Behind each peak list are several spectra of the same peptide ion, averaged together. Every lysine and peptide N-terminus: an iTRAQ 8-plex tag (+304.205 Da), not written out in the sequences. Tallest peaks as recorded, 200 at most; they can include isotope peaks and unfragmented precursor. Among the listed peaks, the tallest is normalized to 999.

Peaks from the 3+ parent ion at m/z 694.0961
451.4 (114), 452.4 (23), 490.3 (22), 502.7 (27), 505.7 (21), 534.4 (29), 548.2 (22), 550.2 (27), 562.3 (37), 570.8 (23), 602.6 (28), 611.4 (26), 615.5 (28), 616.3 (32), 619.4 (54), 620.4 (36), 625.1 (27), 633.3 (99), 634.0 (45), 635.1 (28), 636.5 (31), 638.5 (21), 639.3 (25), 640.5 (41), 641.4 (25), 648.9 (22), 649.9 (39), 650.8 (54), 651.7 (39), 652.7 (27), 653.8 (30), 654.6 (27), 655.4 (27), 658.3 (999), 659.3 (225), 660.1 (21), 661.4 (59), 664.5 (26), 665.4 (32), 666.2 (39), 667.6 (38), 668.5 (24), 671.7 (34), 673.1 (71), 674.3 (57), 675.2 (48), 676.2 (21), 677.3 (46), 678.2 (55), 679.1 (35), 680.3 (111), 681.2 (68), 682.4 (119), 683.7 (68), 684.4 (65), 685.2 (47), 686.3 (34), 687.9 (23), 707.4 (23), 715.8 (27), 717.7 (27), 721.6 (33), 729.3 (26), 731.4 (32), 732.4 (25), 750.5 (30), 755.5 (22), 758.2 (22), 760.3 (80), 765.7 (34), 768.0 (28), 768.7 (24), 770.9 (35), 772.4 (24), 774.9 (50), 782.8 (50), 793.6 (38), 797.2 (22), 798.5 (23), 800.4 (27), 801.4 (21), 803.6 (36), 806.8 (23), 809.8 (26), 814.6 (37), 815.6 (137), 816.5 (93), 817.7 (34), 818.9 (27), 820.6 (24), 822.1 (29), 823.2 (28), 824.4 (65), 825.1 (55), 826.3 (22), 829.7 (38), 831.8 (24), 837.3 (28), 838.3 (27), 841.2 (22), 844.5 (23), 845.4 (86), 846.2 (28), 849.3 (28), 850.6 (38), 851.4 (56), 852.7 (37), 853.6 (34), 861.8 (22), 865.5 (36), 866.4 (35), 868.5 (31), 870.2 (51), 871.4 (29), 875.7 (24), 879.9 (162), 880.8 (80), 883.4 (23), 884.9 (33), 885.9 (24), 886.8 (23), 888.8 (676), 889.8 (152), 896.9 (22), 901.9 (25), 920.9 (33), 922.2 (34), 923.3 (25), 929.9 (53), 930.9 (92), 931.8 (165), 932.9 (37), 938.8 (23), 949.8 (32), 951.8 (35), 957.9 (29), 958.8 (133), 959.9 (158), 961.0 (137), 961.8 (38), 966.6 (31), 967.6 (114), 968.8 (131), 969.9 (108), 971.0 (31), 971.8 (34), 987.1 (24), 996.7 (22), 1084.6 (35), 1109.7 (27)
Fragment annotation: y1 at 451.4, y13^2 at 845.4, b3 at 562.3, b4 at 619.4, b8 at 1109.7, b9^2 at 633.3, y5 or b13^2 at 815.6, y1 iso1 at 452.4
Putative IDs:
* SGLGYTIIRPGPLK: 0.90
Calculated mass: 2079.2666 Da | Matched intensity: 7% | Bond coverage: 6 of 13 | Protein match: Protein HIGH CHLOROPHYLL FLUORESCENCE PHENOTYPE 173, chloroplastic (HCF173, Q8W4D6) | Taxon: Arabidopsis thaliana | Residues the ladder does not order: G2-L3, Y5-I8, P10-L13

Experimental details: Organism of origin: Arabidopsis thaliana. Peptides were fragmented with CID. MS2 resolution: low (0.5 m/z tolerance).